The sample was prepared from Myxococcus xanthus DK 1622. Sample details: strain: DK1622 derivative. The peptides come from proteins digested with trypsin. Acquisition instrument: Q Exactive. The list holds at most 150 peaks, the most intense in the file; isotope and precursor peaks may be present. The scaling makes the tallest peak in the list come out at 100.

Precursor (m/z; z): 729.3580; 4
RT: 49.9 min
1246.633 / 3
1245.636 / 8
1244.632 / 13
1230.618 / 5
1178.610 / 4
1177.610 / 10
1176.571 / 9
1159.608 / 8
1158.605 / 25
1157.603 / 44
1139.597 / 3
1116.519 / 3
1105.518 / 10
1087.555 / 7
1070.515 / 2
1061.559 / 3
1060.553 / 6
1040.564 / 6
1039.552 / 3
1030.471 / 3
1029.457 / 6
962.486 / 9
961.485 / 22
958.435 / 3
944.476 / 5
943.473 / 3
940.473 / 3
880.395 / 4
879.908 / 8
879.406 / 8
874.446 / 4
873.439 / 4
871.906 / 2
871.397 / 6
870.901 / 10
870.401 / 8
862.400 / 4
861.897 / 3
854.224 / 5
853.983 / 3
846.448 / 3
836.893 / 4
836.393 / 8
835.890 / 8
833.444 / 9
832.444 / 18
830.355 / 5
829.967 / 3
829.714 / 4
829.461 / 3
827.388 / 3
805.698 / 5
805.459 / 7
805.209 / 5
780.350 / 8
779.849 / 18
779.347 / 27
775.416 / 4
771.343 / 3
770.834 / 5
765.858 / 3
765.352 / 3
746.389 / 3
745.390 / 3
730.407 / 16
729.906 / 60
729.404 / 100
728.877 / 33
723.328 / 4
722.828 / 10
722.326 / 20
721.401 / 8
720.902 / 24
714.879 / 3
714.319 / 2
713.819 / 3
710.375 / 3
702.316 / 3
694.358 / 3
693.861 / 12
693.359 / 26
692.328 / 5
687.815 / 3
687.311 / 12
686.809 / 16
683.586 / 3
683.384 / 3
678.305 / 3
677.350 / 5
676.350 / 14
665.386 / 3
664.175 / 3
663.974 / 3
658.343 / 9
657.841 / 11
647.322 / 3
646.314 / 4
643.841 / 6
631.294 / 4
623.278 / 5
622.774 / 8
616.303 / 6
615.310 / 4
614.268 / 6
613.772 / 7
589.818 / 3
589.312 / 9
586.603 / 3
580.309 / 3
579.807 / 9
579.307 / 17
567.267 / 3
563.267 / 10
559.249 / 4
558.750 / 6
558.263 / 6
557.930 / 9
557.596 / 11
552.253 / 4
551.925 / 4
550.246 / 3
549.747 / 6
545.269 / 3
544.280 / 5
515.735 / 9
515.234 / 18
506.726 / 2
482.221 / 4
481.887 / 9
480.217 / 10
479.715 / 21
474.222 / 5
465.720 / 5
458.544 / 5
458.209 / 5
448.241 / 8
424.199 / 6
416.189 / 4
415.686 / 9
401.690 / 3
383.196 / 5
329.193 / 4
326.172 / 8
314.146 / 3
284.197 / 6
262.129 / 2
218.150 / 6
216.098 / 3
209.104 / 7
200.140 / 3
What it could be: {"HAQHGGGGQQASQQANLSPVEGVLDTEAK": "99%"}
Modified residues: none | Elemental formula: C120H192N40O45 | Theoretical neutral mass: 2913.3965 Da | Precursor error: +2.2 ppm | Explained intensity: 55% | Cleavages seen: 20 of 28 | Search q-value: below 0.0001 | Species: Myxococcus xanthus | Order not fixed by the main ion series: H1-A2, Q3-H4, G5-Q9, T26-E27, A28-K29
Ion assignments: y11 1157.603, b16^2+ 779.347, y11 iso1 1158.605, y9 961.485, b10^2+ 479.715, b15^2+ 722.326, b16^2+ iso1 779.849, y8 832.444, b11^2+ 515.234, y11^2+ 579.307, b14^2+ 686.809, y6 676.350, y12 1244.632, b14^2+ iso1 687.311, b17^3+ 557.596, b15^2+ iso1 722.828, b10^2+ iso1 480.217, b18-NH3^2+ 870.901, y5 563.267, b24^2+ 1176.571, b17^3+ iso1 557.930, b11^2+ iso1 515.735, b15^3+ 481.887, y9 iso1 962.486, y11^2+ iso1 579.807, y8 iso1 833.444, b9^2+ 415.686, y12 iso1 1245.636, b13^2+ 622.774, y4 448.241, b17^2+ 835.890, int PVE 326.172, b18^2+ iso1 879.908, b17^2+ iso1 836.393, y11 iso2 1159.608, b18^2+ 879.406, b18-H2O^2+ 870.401, b16^2+ iso2 780.350, b13-H2O^2+ 613.772, b2 209.104, b17^3+ iso2 558.263, b18-NH3^2+ iso1 871.397, b12-H2O^2+ 549.747, b12^2+ 558.750, b11 1029.457, y10 1060.553, b13-H2O^2+ iso1 614.268, y2 218.150, y6 iso1 677.350, b14^3+ 458.209, b9 830.355, b13^2+ iso1 623.278, b16-NH3^2+ 770.834, b4 474.222, b14^3+ iso1 458.544, b15^2+ iso2 723.328, b12^2+ iso1 559.249, b9^2+ iso1 416.189, y7 775.416, b15^3+ iso1 482.221, b17^2+ iso2 836.893, b12-H2O^2+ iso1 550.246, y11^2+ iso2 580.309, y18^2+ 943.473, b14^2+ iso2 687.815, b16-NH3^2+ iso1 771.343, b15-NH3^2+ 713.819, int SQ 216.098, y2-H2O 200.140, y10 iso1 1061.559, y12 iso2 1246.633, int GQQ 314.146, y11-H2O 1139.597, b10 958.435, b18^3+ 586.603, b11-NH3^2+ 506.726, b15-NH3^2+ iso1 714.319, b18-NH3^2+ iso2 871.906